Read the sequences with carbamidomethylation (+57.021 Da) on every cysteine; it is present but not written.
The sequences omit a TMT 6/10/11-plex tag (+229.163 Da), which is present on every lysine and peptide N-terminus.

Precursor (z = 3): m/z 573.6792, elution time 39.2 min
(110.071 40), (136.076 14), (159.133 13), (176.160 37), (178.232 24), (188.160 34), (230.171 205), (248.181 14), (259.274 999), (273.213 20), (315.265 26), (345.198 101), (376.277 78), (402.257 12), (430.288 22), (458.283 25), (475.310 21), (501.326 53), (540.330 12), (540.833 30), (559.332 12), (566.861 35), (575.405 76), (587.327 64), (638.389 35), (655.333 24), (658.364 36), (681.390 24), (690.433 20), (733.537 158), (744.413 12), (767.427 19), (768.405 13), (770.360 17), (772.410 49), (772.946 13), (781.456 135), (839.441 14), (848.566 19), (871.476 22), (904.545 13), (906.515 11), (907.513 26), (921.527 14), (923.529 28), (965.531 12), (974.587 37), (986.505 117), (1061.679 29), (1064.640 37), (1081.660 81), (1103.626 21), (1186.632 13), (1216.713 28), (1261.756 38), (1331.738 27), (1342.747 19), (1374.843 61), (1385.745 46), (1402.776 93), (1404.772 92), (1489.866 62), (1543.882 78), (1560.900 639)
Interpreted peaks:
y1	376.277
y2	733.537
y3	848.566
y5	1061.679
y6^2	566.861
y7	1261.756
y8	1374.843
b1	345.198
b2	458.283
b3	587.327
b4	658.364
b5	772.410
b6	871.476
b7	986.505
a2	430.288
a3	559.332
a5	744.413
tag ion	230.171
Potential peptides:
#1 DIEANVDKK (prob. 99%)
Modified residues: only the fixed ones
Share of listed intensity explained: 26%
Species: Bacillus subtilis
Precursor neutral mass: 1718.016 Da
Order taken from the database: none

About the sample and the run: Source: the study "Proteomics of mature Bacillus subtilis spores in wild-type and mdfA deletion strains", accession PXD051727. The sample was sourced from Bacillus subtilis PY79. Conditions of this sample: strain: PY79; material: mature spores; extract: high pH reversed-phase peptide fraction; fraction: 3. The digest was prepared with trypsin. The instrument used was Orbitrap Fusion.